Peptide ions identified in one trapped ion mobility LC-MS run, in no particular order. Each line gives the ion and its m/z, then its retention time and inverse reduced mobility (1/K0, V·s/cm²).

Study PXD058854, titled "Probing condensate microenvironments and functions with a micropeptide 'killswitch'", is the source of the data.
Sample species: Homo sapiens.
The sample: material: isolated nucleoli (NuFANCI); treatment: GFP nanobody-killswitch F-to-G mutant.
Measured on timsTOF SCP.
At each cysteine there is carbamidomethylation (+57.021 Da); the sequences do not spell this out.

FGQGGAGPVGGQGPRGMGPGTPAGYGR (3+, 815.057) RT 26.8 min; 1/K0 = 0.909
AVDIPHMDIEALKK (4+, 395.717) RT 36.9 min; 1/K0 = 0.721
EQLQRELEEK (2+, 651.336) RT 16.9 min; 1/K0 = 0.947
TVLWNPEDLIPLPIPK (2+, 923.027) RT 63.1 min; 1/K0 = 1.158
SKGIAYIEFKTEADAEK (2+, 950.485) RT 29.2 min; 1/K0 = 1.187
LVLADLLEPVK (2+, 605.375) RT 53.8 min; 1/K0 = 0.934
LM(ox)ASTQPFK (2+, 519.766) RT 20.9 min; 1/K0 = 0.829
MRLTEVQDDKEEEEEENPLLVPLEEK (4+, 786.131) RT 42.5 min; 1/K0 = 1.027
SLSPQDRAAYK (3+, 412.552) RT 13.6 min; 1/K0 = 0.705
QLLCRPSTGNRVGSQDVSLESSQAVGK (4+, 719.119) RT 26.9 min; 1/K0 = 0.984
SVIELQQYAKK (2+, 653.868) RT 26.2 min; 1/K0 = 0.982
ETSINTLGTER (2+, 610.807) RT 20.5 min; 1/K0 = 0.900
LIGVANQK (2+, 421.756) RT 17.2 min; 1/K0 = 0.777
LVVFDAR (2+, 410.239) RT 29.7 min; 1/K0 = 0.779
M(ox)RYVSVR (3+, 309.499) RT 12.6 min; 1/K0 = 0.664
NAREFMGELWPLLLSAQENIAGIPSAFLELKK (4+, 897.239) RT 63.8 min; 1/K0 = 1.164
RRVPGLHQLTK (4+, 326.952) RT 14.2 min; 1/K0 = 0.684
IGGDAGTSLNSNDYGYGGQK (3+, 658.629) RT 24.0 min; 1/K0 = 0.883
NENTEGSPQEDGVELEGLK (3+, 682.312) RT 31.0 min; 1/K0 = 0.910
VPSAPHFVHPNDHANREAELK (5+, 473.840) RT 19.6 min; 1/K0 = 0.803
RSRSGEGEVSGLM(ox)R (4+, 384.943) RT 12.3 min; 1/K0 = 0.719
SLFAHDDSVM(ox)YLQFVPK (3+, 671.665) RT 46.4 min; 1/K0 = 0.926
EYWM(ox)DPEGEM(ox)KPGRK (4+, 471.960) RT 17.9 min; 1/K0 = 0.733
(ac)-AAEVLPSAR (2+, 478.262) RT 31.2 min; 1/K0 = 0.827
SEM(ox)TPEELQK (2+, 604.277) RT 14.8 min; 1/K0 = 0.888
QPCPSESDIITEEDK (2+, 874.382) RT 25.0 min; 1/K0 = 1.111
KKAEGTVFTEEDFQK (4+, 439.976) RT 22.9 min; 1/K0 = 0.768
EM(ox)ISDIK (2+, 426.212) RT 14.5 min; 1/K0 = 0.801
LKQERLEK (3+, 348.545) RT 10.9 min; 1/K0 = 0.686
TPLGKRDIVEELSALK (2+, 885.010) RT 39.4 min; 1/K0 = 1.116
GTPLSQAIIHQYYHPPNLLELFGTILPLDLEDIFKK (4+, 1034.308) RT 64.1 min; 1/K0 = 1.252
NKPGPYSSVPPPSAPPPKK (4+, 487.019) RT 16.8 min; 1/K0 = 0.804
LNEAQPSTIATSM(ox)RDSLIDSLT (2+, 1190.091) RT 53.6 min; 1/K0 = 1.299
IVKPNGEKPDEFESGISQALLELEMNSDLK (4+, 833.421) RT 56.7 min; 1/K0 = 0.933
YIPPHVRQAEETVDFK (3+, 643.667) RT 27.5 min; 1/K0 = 0.894
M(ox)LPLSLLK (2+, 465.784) RT 42.7 min; 1/K0 = 0.824
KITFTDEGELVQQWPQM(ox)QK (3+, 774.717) RT 38.4 min; 1/K0 = 0.909
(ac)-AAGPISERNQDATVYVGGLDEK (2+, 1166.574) RT 36.7 min; 1/K0 = 1.293
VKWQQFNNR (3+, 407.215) RT 19.9 min; 1/K0 = 0.721
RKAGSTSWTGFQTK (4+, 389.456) RT 18.4 min; 1/K0 = 0.734
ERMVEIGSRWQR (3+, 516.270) RT 22.8 min; 1/K0 = 0.814
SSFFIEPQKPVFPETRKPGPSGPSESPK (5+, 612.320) RT 35.1 min; 1/K0 = 0.940
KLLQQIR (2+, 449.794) RT 17.3 min; 1/K0 = 0.816
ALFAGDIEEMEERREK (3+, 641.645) RT 33.8 min; 1/K0 = 0.877
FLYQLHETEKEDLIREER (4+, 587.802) RT 30.9 min; 1/K0 = 0.864
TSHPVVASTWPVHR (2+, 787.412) RT 23.9 min; 1/K0 = 1.082
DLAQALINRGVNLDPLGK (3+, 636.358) RT 51.1 min; 1/K0 = 0.863
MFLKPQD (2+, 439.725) RT 24.2 min; 1/K0 = 0.827
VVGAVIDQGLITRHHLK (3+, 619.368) RT 30.0 min; 1/K0 = 0.874
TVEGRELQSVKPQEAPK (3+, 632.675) RT 17.5 min; 1/K0 = 0.933
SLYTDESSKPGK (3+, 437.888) RT 13.2 min; 1/K0 = 0.783
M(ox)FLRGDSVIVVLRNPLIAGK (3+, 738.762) RT 48.8 min; 1/K0 = 1.008
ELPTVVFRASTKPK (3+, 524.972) RT 29.1 min; 1/K0 = 0.803
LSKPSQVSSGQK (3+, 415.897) RT 11.3 min; 1/K0 = 0.743
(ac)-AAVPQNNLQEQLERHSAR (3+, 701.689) RT 30.7 min; 1/K0 = 0.904
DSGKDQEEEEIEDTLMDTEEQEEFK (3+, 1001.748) RT 44.7 min; 1/K0 = 1.010
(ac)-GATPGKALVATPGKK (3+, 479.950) RT 21.6 min; 1/K0 = 0.797
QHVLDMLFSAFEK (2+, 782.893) RT 56.4 min; 1/K0 = 1.047
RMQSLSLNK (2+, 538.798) RT 17.6 min; 1/K0 = 0.882
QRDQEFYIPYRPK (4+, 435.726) RT 29.2 min; 1/K0 = 0.774
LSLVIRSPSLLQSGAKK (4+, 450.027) RT 37.2 min; 1/K0 = 0.778
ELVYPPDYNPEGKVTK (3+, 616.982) RT 29.8 min; 1/K0 = 0.920
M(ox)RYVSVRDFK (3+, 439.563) RT 22.8 min; 1/K0 = 0.759
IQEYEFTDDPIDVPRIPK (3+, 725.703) RT 42.5 min; 1/K0 = 0.938
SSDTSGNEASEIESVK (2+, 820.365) RT 20.6 min; 1/K0 = 1.032
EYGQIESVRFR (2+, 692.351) RT 27.7 min; 1/K0 = 0.992
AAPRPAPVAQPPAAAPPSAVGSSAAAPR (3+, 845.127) RT 27.0 min; 1/K0 = 1.011
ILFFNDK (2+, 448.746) RT 40.2 min; 1/K0 = 0.778
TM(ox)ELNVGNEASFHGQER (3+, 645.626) RT 23.0 min; 1/K0 = 0.897
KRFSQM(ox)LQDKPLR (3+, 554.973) RT 14.9 min; 1/K0 = 0.822